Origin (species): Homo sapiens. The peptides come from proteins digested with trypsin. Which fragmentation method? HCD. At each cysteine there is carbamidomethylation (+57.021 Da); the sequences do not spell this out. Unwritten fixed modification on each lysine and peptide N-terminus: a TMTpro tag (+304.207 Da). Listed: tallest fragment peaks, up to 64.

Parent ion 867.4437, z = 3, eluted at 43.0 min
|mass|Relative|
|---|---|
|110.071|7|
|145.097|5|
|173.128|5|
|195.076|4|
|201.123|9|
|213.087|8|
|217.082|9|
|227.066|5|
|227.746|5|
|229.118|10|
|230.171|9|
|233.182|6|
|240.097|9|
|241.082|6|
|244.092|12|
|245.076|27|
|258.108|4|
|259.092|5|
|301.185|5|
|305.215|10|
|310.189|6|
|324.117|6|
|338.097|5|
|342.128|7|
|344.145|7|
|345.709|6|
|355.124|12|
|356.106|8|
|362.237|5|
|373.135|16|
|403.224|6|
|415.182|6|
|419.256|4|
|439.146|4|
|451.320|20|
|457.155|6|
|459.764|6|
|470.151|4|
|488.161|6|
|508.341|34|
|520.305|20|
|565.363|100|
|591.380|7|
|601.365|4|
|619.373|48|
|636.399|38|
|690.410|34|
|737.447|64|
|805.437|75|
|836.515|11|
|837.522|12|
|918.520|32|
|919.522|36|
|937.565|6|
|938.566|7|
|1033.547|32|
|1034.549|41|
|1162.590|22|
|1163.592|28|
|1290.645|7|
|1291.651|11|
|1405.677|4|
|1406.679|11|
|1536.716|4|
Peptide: GGTVADLDEQDEETVTAGGK
How sure: 99%
Other candidates: none
PTMs: only the fixed ones
Intensity explained: 87%
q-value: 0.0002
Species: Homo sapiens
Measured neutral mass: 2599.309 Da
Order not shown by the fragments: none
Annotated peaks:
int(TV-CO) 173.128
int(TV) 201.123
int(DE-CO) 217.082
int(DE-H2O) 227.066
int(DL) 229.118
int(EQ-H2O) 240.097
int(EE-H2O) 241.082
int(QD) 244.092
int(DE) 245.076
int(EQ) 258.108
int(EE) 259.092
intact tag 305.215
y4-NH3^2 310.189
int(DLD) 344.145
int(DEQ-H2O) 355.124
b1 362.237
int(DEQ) 373.135
int(ADLD) 415.182
b2 419.256
y1 451.320
int(DEQD) 488.161
y2 508.341
b3 520.305
y3 565.363
a4 591.380
b4-H2O 601.365
b4 619.373
y4 636.399
b5 690.410
y5 737.447
b6 805.437
y6 836.515
b7 918.520
b7 iso1 919.522
y7 937.565
y7 iso1 938.566
b8 1033.547
b8 iso1 1034.549
b9 1162.590
b9 iso1 1163.592
b10 1290.645
b10 iso1 1291.651
b11 1405.677